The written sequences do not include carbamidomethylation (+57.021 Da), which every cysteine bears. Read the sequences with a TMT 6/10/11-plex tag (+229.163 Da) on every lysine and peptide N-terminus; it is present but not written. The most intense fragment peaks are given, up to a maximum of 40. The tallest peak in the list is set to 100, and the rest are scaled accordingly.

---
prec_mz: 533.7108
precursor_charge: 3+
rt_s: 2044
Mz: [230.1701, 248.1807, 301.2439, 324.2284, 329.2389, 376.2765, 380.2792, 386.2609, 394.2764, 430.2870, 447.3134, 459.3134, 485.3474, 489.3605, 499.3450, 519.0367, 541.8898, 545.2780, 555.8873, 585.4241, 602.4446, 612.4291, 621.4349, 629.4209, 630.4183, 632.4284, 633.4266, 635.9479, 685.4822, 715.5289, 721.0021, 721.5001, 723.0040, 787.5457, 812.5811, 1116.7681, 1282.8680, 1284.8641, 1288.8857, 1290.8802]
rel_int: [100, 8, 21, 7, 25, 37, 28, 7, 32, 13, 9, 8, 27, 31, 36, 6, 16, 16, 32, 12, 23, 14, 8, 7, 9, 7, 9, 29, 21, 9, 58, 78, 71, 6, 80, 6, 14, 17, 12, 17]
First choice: VTKPLLLK
P(correct): 99%
Other possibilities: -
Formula: C68[13C]12H142N13[15N]3O16
Precursor error: +0.1 ppm
Intensity explained: 53%
Bond coverage: 7 of 7
Protein match: Copine-6 (Cpne6, A6KH05)
Position in protein: 123-130
Measured neutral mass: 1598.111 Da
Identified fragments: 230.17 tag ion, 301.24 a(1), 324.23 internal-PLL, 329.24 b(1), 376.28 y(1), 394.28 b(3)^2, 430.29 b(2), 459.31 internal-TK, 489.36 y(2), 499.35 b(5)^2, 555.89 b(6)^2, 585.42 y(6)^2, 602.44 y(3), 612.43 b(7)^2, 635.95 y(7)^2, 715.53 y(4), 787.55 b(3), 812.58 y(5)

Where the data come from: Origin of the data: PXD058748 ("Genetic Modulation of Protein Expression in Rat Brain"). The analysed material came from Rattus norvegicus. Sample conditions: material: whole brain. The digest was prepared with trypsin. MS/MS on Orbitrap Fusion, fragmentation by HCD.